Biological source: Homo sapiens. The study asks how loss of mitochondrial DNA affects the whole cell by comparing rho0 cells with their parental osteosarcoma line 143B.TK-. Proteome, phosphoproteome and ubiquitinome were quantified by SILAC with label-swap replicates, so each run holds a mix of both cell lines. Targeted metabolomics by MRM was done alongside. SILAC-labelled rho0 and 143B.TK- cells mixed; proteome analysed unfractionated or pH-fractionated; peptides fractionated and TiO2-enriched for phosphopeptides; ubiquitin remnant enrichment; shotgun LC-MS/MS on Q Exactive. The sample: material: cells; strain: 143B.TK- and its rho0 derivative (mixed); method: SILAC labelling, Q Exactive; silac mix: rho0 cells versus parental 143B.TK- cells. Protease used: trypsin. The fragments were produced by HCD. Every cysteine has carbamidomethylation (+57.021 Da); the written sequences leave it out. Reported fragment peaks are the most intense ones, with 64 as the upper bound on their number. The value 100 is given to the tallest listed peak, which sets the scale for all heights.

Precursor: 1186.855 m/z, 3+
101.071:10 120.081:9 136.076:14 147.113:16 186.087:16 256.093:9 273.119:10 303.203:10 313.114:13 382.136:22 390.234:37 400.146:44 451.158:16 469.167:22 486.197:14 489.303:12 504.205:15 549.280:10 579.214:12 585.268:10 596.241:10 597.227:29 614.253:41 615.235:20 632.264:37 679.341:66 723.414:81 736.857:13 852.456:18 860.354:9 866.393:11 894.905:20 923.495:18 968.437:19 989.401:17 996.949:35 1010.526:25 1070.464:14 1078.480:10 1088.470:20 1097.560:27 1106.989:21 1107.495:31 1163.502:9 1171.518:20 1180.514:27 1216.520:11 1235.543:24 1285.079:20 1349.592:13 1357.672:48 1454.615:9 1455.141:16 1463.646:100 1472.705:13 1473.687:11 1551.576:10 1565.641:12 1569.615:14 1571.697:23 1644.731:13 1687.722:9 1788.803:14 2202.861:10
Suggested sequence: QGSGSSQPMEVQEGYGFGSGDDPYSSAEPHVSGVK picked at isotope +1
How sure: 0.90
Modified residues: none
Chemical formula: C150H221N41O58S
Theoretical neutral mass: 3556.5325 Da
Explained intensity: 84%
Bonds covered: 25 of 34
Protein match: Transcription intermediary factor 1-beta (TRIM28, Q13263)
Protein's organism: Homo sapiens
Order not shown by the fragments: Q1-G2, G4-S6, P8-M9, S19-D21, P23-Y24, P29-H30, G33-V34
Peak assignments: {"a1": 101.071, "F immonium": 120.081, "Y immonium": 136.076, "y1": 147.113, "b2": 186.087, "b3-NH3": 256.093, "b3": 273.119, "y3": 303.203, "b4-NH3": 313.114, "y4": 390.234, "b5-NH3": 400.146, "b6-H2O": 486.197, "y5": 489.303, "b6": 504.205, "y11²⁺": 549.280, "internal PMEVQ": 585.268, "b7-H2O": 614.253, "b7-NH3": 615.235, "b7": 632.264, "y13²⁺": 679.341, "y7": 723.414, "y14²⁺": 736.857, "y8": 852.456, "b9": 860.354, "y17²⁺": 866.393, "y18²⁺": 894.905, "y9": 923.495, "y19²⁺": 968.437, "b10": 989.401, "y20²⁺": 996.949, "y10": 1010.526, "b11-H2O": 1070.464, "y21²⁺": 1078.480, "b11": 1088.470, "y11": 1097.560, "y22²⁺": 1106.989, "y22²⁺+i": 1107.495, "y23²⁺": 1171.518, "precursor-H2O³⁺": 1180.514, "b12": 1216.520, "y24²⁺": 1235.543, "y25²⁺": 1285.079, "y26²⁺": 1349.592, "y13": 1357.672, "y28-NH3²⁺": 1455.141, "y28²⁺": 1463.646, "y14": 1472.705, "b15": 1565.641, "y18": 1788.803}